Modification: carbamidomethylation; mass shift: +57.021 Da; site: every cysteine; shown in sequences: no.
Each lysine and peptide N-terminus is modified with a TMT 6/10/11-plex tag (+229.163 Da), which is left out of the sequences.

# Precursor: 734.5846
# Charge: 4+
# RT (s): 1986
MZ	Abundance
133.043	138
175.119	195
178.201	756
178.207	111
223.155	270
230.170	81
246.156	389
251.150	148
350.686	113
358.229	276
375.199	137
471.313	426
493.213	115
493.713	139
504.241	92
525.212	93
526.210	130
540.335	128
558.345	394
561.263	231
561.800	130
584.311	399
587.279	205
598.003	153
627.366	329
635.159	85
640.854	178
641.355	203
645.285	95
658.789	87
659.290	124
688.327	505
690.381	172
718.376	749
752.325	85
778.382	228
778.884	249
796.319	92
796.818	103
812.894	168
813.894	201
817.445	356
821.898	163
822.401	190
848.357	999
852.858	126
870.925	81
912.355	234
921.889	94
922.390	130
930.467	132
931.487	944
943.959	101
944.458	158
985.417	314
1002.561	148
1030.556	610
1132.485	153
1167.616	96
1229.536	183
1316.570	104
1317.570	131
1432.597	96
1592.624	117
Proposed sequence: GAISCVNVHICDSPFHCTM[+15.9949]EEAR (confidence 99%)
Mods: oxidation on M19; Formula: C118[13C]4H192N35[15N]O40S4; Calculated monoisotopic mass: 2934.3084 Da; Mass error: +0.3 ppm; Share of listed intensity explained: 77%; Protein: Inorganic pyrophosphatase 2, mitochondrial (Ppa2, Q91VM9); Protein positions: 281-303; Precursor neutral mass: 2934.309 Da; Stretches of unproven order: G1-A2, C11-D12, P14-F15, T18-M19
Peak identities:
848.357: y7-CH4SO
931.487: b7
718.376: b5
1030.556: b8
688.327: y6-CH4SO
471.313: b3
584.311: b9(2+)
558.345: b4
246.156: y2
817.445: b6
985.417: y8-CH4SO
358.229: b2
223.155: internal-HI-CO
778.884: b12(2+) M+1
912.355: y7
778.382: b12(2+)
587.279: y5-CH4SO
641.355: b10(2+) M+1
175.119: y1
822.401: b13(2+) M+1
1229.536: y10-CH4SO
640.854: b10(2+)
690.381: a5
812.894: b13-H2O(2+)
821.898: b13(2+)
944.458: b15(2+) M+1
1132.485: y9-CH4SO
251.150: internal-HI
1002.561: a8
493.713: y8-CH4SO(2+) M+1
133.043: imm C(cam)
375.199: y3
1317.570: y11-CH4SO M+1
526.210: internal-HICD
540.335: b4-H2O
493.213: y8-CH4SO(2+)
1316.570: y11-CH4SO
943.959: b15(2+)
1167.616: b9
525.212: y8(2+)
504.241: y4
752.325: y6
230.170: intact tag

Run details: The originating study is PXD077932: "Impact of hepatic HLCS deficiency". Species: Mus musculus. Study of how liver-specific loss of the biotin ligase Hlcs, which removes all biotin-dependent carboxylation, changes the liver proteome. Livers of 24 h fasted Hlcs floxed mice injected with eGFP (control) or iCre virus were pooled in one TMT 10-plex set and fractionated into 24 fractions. Conditions of this sample: run type: fraction series; material: liver; genotype: Hlcs floxed; time: 24 h fasted; tmt mix: eGFP-injected control and iCre-injected Hlcs liver knockout; fraction: 1. Digestion enzyme: trypsin. Precursors were fragmented using HCD; instrument: Orbitrap Fusion Lumos.